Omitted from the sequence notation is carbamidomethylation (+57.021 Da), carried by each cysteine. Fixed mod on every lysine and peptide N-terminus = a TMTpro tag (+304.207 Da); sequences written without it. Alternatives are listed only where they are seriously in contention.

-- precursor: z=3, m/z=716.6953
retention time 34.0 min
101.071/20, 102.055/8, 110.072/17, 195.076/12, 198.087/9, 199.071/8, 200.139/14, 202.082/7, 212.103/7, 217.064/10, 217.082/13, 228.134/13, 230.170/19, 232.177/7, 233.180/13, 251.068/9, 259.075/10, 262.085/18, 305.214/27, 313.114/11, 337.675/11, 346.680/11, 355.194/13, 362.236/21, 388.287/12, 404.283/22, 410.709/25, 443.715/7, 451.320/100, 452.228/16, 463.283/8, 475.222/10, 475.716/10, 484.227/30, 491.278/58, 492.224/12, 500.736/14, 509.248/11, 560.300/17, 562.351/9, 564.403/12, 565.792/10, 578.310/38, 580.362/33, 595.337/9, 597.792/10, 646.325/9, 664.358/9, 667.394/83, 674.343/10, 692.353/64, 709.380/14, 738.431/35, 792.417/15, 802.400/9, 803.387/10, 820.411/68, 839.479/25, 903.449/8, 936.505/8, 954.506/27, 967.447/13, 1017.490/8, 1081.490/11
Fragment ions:
y1 451.32
y2 580.36
y3 667.39
y4 738.43
y5 839.48
y6 954.51
b1 362.24
b2 491.28
b3 578.31
b4 692.35
b5 820.41
b6 967.45
b7 1081.49
y2-H2O 562.35
b3-H2O 560.30
b4-H2O 674.34
b5-H2O 802.40
b5-NH3 803.39
b6-CH4SO 903.45
b7-CH4SO 1017.49
a2 463.28
a4 664.36
a5 792.42
ES-H2O internal 199.07
NL-CO internal 200.14
SN internal 202.08
ES internal 217.08
NL internal 228.13
M[Oxidation]N internal 262.09
immonium Q 101.07
immonium E 102.06
whole tag 305.21
Peptide call: GESNQM[Oxidation]NLDTASEK [99%]
Modifications: oxidation on M6; Mass error: -1.0 ppm; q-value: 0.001; Species: Homo sapiens

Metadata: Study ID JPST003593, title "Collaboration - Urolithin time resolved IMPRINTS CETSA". This sample is of Homo sapiens origin. Experimental condition: strain: HEK293; material: cells; fraction: 2. Cleaved with trypsin. Spectra from Q Exactive, fragmentation method HCD.